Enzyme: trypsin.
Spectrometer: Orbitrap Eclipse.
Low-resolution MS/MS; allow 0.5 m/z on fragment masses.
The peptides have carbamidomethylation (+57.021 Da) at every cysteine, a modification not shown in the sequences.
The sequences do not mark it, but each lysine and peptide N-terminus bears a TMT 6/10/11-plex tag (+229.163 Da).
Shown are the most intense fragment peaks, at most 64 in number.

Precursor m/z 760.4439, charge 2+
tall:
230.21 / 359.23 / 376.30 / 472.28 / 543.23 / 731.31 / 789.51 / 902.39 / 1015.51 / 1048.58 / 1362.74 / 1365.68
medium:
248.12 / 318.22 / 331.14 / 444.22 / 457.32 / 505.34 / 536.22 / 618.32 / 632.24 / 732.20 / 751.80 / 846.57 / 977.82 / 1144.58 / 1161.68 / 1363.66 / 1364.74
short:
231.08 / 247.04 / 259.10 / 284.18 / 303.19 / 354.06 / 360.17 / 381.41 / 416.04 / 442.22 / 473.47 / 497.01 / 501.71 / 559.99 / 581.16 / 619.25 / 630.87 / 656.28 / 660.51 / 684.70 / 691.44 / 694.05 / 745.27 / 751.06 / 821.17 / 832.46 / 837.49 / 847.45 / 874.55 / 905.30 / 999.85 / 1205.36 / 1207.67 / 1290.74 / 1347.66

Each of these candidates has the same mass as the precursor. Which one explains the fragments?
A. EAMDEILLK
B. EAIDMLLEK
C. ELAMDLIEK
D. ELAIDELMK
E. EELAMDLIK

Answer: C
Matched b and y ions: 5 for A, 13 for B, 16 for C, 10 for D and 5 for E.

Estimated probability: 0.99
Marked peaks: 331.14 = a1; 359.23 = b1; 360.17 = b1 iso1; 376.30 = y1; 444.22 = a2; 472.28 = b2; 473.47 = b2 iso1; 505.34 = y2; 543.23 = b3; 618.32 = y3; 619.25 = y3 iso1; 656.28 = b4-18; 731.31 = y4; 732.20 = y4 iso1; 789.51 = b5; 846.57 = y5; 847.45 = y5 iso1; 874.55 = a6; 902.39 = b6; 1015.51 = b7; 1048.58 = y7; 1144.58 = b8; 1161.68 = y8